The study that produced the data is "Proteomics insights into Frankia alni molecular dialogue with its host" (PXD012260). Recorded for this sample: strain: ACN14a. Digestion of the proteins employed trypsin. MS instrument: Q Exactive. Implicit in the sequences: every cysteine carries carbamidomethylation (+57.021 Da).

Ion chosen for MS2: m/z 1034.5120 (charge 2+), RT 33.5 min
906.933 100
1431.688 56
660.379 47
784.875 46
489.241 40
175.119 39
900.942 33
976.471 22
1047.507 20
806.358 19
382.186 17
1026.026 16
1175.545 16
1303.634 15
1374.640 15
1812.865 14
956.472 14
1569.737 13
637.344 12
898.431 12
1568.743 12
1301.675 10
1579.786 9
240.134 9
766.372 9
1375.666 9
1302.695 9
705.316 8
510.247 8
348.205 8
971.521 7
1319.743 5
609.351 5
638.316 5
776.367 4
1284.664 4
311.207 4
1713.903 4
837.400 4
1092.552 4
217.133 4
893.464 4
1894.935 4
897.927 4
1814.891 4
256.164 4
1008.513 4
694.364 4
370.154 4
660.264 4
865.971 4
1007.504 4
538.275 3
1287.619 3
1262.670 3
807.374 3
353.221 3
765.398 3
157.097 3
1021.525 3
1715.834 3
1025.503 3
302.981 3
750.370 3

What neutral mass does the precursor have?
That works out to 2067.009 Da: (m/z − 1.00728) × 2.

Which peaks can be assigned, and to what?
906.933 y17 2+, 1431.688 y14, 784.875 y15 2+, 489.241 y4, 175.119 y1, 976.471 y9, 1047.507 y10, 806.358 y7, 382.186 int. PFH, 1175.545 y11, 1303.634 y12, 1374.640 y13, 1812.865 y17, 956.472 y18 2+, 1569.737 y15 iso1, 637.344 b6, 898.431 y17-NH3 2+, 1568.743 y15, 1579.786 b16, 705.316 y6, 510.247 int. PFHGA, 609.351 a6, 776.367 y15-NH3 2+, 1092.552 b11, 893.464 b9, 1894.935 y18-NH3, 897.927 y17-H2O 2+, 256.164 b3, 694.364 b7, 538.275 b11-NH3 2+, 1262.670 b13, 353.221 b4, 765.398 b8, 157.097 b2, 1021.525 b10, 1715.834 y16, 1025.503 precursor-H2O 2+

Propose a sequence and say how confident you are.
GVVPFHGAQQAGITTDAQDR
Match probability: 0.99